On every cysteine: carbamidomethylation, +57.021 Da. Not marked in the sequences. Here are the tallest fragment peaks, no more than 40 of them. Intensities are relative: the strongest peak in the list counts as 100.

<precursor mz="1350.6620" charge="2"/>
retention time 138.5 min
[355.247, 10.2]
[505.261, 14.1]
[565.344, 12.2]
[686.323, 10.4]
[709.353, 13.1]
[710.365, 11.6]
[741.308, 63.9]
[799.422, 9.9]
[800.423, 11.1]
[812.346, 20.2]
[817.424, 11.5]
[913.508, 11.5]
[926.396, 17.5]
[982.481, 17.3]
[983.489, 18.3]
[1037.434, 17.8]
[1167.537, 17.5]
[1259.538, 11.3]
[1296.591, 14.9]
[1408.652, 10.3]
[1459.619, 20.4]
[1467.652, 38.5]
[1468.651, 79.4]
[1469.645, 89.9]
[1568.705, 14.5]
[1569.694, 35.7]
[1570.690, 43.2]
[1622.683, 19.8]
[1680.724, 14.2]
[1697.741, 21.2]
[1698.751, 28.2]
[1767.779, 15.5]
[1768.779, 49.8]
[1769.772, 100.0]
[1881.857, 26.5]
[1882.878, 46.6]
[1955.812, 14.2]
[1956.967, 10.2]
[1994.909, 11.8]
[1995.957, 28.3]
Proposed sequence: LGLALNYSVFYYEIQNAPEQACH
Estimated confidence: good
Mass error: +15.0 ppm
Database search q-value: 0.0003
Protein match: 14-3-3 protein gamma (YWHAG, P61981)
Cleavage: one end was not made by the enzyme
Order taken from the database: L1-V9, I14-Q15, P18-H23
Peak annotations: 1769.77 y14, 741.31 y6, 1459.62 y12, 812.35 y7, 1622.68 y13, 1037.43 y9-NH3, 926.40 y8, 1167.54 y10, 1296.59 y11, 565.34 b6-NH3, 913.51 b9-H2O

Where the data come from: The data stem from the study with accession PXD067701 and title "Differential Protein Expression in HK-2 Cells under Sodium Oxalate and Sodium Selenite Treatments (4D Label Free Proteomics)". Sample species: Homo sapiens. Conditions of this sample: strain: HK-2; material: cells. Cleavage enzyme: trypsin. The measurements used Q Exactive as the mass spectrometer and HCD for fragmentation.